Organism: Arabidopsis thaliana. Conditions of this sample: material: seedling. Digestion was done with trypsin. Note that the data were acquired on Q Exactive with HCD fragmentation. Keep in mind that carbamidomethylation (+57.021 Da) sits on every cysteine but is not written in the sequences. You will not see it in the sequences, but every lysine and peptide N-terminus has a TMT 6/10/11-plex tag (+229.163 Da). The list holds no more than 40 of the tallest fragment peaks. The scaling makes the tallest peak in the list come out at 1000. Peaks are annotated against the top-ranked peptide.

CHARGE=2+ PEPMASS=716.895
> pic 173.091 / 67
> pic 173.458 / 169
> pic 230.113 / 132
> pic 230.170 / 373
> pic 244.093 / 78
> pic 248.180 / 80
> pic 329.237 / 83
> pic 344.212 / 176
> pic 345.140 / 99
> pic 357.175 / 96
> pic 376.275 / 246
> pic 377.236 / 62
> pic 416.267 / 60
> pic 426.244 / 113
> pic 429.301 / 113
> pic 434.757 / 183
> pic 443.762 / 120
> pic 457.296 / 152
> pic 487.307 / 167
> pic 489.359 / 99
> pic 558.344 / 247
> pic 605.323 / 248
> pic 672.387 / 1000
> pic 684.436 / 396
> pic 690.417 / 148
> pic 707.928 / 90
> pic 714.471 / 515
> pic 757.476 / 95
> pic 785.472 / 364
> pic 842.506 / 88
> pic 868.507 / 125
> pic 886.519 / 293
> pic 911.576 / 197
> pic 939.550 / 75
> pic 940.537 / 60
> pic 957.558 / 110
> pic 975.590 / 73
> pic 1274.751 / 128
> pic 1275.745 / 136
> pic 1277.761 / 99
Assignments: 230.113: internal-SAA, 230.170: whole tag, 329.237: b1, 345.140: internal-TQD, 357.175: y3-H2O, 416.267: b2, 487.307: b3, 558.344: b4, 672.387: b5, 757.476: a6, 785.472: b6, 868.507: b7-H2O, 886.519: b7, 939.550: b8-H2O, 940.537: b8-NH3, 957.558: b8
Top hit: VSAANITATQDI (confidence 0.99)
Chemical formula: C58[13C]4H106N15[15N]O22; Theoretical neutral mass: 1431.7772 Da; Share of listed intensity explained: 47%; Backbone bonds with an ion: 8 of 11; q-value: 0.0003; Residues whose order the peaks leave open: T9-I12